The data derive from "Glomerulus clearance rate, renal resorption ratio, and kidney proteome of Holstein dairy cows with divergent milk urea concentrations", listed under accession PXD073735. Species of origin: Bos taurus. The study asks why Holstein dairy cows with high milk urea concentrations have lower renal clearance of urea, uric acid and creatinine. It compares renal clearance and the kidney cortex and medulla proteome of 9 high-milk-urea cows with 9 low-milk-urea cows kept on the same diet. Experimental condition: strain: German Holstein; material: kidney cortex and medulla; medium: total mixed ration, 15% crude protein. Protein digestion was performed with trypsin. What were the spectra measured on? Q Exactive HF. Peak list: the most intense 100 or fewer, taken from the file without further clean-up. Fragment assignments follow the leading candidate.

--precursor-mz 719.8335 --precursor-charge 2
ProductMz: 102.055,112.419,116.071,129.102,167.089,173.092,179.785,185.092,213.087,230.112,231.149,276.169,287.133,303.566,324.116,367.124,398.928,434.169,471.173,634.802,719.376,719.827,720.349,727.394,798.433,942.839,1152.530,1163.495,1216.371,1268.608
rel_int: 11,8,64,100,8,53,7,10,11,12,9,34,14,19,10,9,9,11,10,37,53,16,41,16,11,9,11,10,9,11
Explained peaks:
116.071  y1 +P
173.092  y2 +G
230.112  y3 +G
287.133  y4 +G
434.169  y5 +M[Oxidation]
1163.495  y13
276.169  b2 +FK
1152.530  b11
Rank 1: FKPSASTSQAM[Oxidation]GGGP (fairly high)
PTMs: oxidation on M11; Molecular formula: C60H95N17O22S; Calculated monoisotopic mass: 1437.6558 Da; Bond coverage: 6 of 14; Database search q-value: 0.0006; Species: Bos taurus; Order not fixed by the main ion series: F1-K2, P3-A10